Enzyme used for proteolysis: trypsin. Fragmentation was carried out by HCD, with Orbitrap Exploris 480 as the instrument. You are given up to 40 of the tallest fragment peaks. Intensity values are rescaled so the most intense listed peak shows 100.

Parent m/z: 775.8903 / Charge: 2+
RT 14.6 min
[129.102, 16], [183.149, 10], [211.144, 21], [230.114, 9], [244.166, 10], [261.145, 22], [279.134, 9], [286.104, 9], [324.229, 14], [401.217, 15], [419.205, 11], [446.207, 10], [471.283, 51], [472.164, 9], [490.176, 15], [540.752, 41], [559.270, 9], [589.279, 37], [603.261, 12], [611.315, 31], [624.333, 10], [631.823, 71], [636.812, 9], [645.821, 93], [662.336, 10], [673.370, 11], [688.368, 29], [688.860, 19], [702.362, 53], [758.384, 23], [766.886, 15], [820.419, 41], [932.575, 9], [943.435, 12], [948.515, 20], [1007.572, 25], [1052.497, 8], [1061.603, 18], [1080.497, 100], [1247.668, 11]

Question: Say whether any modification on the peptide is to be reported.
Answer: None to report.

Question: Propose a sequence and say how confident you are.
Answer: SSEGELKPDHPLIE
ID confidence: very strong

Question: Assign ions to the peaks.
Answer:
m/z 261.145: y2 +IE
m/z 471.283: y4 +PL
m/z 820.419: y7 +PDH
m/z 948.515: y8 +K
m/z 1061.603: y9 +L
m/z 1247.668: y11 +GE
m/z 624.333: y11^2
m/z 688.860: y12^2 +E
m/z 490.176: b5
m/z 603.261: b6 +L
m/z 943.435: b9 +KPD
m/z 1080.497: b10 +H
m/z 540.752: b10^2
m/z 589.279: b11^2 +P
m/z 645.821: b12^2 +L
m/z 702.362: b13^2 +I
m/z 286.104: b3-18
m/z 472.164: b5-18
m/z 636.812: b12-18^2
m/z 1052.497: a10
m/z 766.886: precursor-18^2
m/z 183.149: int. PL-28
m/z 211.144: int. PL
m/z 324.229: int. PLI
m/z 673.370: int. PDHPLI